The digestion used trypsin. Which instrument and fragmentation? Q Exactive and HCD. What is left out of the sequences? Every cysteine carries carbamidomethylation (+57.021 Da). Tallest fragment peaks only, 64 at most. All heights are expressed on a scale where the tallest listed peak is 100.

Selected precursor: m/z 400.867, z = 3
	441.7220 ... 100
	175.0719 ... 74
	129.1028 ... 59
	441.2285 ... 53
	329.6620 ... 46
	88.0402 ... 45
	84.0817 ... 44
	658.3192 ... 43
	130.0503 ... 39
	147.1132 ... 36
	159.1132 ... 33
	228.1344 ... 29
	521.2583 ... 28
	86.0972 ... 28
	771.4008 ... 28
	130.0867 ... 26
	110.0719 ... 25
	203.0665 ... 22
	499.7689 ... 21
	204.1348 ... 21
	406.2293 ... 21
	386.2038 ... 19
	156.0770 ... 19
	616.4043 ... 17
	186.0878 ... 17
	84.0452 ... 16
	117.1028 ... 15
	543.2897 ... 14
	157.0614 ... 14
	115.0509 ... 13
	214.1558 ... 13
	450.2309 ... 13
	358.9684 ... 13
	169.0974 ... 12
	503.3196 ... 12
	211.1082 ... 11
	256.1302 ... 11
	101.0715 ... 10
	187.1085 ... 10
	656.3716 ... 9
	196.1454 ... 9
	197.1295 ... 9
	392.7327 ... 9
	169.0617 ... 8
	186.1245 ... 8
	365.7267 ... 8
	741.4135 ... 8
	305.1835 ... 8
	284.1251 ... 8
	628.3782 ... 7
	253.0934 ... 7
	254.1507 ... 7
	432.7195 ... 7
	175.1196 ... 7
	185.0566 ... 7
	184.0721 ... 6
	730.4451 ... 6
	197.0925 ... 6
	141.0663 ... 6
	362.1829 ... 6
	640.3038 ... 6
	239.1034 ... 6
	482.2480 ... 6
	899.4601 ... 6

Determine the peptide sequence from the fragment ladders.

For precursor m/z 400.867 and charge 3+: neutral mass 1199.579 Da.

The y ladder begins at 19.018 (water plus a proton) and is read from the C-terminus:
y1 147.1132: +128.0954 = K
y2 204.1348: +57.0216 = G
y3 305.1835: +101.0487 = T
y4 406.2293: +101.0458 = T
y5 521.2583: +115.0290 = D
y6 658.3192: +137.0609 = H
y7 771.4008: +113.0816 = L/I
y8 899.4601: +128.0593 = Q
MH+ minus the last y ion: 301.13 = a stretch that the mass alone does not identify

Putting the steps together: <gap 301.13>QLHDTTGK. This is not a full sequence. Mass does not tell L from I, so L stands for either.

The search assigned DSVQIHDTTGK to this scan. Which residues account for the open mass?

Gap 301.13 -> DSV (301.127)
Total: 1199.578 Da calculated, 1199.579 Da from the precursor.

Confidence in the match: very strong
Annotation:
imm Q-NH3: 84.0452
imm K-NH3: 84.0817
imm L/I: 86.0972
a1: 88.0402
imm Q: 101.0715
imm H: 110.0719
y1-H2O: 129.1028
y1-NH3: 130.0867
y1: 147.1132
a2: 175.0719
b2-H2O: 185.0566
y2-H2O: 186.1245
y2-NH3: 187.1085
b2: 203.0665
y2: 204.1348
internal VQ: 228.1344
internal HD: 253.0934
b3-H2O: 284.1251
y3: 305.1835
y6(2+): 329.6620
y7(2+): 386.2038
y4: 406.2293
y8-H2O(2+): 441.2285
y8-NH3(2+): 441.7220
y8(2+): 450.2309
y9(2+): 499.7689
y5: 521.2583
y10(2+): 543.2897
y6-H2O: 640.3038
y6: 658.3192
y7: 771.4008
y8: 899.4601